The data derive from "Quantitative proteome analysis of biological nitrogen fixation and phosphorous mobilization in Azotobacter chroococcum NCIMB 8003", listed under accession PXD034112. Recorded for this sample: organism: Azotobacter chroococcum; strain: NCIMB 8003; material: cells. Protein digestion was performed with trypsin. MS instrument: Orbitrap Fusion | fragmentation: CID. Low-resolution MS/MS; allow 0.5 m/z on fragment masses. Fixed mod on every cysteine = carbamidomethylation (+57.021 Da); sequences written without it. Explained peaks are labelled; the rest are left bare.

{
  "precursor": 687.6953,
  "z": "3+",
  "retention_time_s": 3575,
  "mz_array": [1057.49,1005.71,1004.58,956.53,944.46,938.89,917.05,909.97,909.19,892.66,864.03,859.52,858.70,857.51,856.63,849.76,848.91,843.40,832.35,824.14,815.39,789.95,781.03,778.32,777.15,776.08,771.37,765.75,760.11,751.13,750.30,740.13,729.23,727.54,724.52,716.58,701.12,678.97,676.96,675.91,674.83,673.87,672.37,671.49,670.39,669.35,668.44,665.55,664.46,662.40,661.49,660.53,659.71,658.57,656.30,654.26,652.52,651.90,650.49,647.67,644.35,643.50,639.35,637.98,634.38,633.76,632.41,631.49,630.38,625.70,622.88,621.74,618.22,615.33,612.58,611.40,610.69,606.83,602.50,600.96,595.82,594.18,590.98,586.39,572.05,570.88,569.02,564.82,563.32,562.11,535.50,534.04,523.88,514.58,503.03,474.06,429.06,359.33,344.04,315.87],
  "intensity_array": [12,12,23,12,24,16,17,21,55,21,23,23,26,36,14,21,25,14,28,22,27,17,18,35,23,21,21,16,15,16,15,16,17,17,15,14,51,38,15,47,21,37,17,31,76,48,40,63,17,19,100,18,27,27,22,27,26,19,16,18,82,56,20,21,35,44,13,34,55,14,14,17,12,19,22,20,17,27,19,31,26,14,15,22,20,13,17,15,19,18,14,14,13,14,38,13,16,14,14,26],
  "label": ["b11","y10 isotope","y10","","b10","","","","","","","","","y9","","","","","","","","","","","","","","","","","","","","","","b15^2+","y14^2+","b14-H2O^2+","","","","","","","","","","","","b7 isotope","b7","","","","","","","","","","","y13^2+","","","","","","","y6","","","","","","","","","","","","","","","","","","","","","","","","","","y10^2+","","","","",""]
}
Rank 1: AYANAAVDPAIM(ox)GIGPVSATR (prob. 90%)
Mods: oxidation on M12 | Formula: C89H145N25O29S | Calculated monoisotopic mass: 2060.0361 Da | Error: +13.6 ppm | Share of listed intensity explained: 19% | Cleavages seen: 6 of 20 | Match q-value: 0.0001 | Precursor neutral mass: 2060.064 Da